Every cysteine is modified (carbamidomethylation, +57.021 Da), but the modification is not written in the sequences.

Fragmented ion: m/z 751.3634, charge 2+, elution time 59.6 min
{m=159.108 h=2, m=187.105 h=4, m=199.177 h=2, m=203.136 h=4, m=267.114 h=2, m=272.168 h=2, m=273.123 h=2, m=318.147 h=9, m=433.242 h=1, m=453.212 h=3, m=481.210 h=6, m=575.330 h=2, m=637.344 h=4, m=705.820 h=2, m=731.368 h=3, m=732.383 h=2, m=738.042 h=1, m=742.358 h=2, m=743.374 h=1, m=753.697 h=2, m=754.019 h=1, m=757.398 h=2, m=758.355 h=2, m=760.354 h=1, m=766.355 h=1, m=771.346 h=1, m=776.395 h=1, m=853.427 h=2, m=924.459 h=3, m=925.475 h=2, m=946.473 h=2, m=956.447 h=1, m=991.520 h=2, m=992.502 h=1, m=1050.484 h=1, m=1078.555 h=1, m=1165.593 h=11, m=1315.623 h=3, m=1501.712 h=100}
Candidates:
1. SVMYPADYGFVPR, probability 99%
Mods: none
Calculated monoisotopic mass: 1500.7071 Da
Source protein: Inorganic pyrophosphatase (ppa, A0A1N5T5Z9)
Location: 52-64
Species: Cuniculiplasma divulgatum
Neutral mass: 1500.712 Da
Specificity: one end was not made by the enzyme
Peak assignments:
- 187.105: b2
- 272.168: y2
- 318.147: b3
- 481.210: b4
- 575.330: y5
- 742.358: precursor-H2O^2
- 853.427: y7
- 924.459: y8
- 1315.623: y11
- 1501.712: precursor

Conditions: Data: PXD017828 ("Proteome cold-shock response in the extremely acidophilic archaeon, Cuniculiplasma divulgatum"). The biological material was derived from Cuniculiplasma divulgatum. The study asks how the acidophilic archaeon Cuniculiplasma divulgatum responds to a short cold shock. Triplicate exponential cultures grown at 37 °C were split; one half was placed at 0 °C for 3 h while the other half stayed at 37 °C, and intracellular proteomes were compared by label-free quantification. Proteins were proteolysed with trypsin.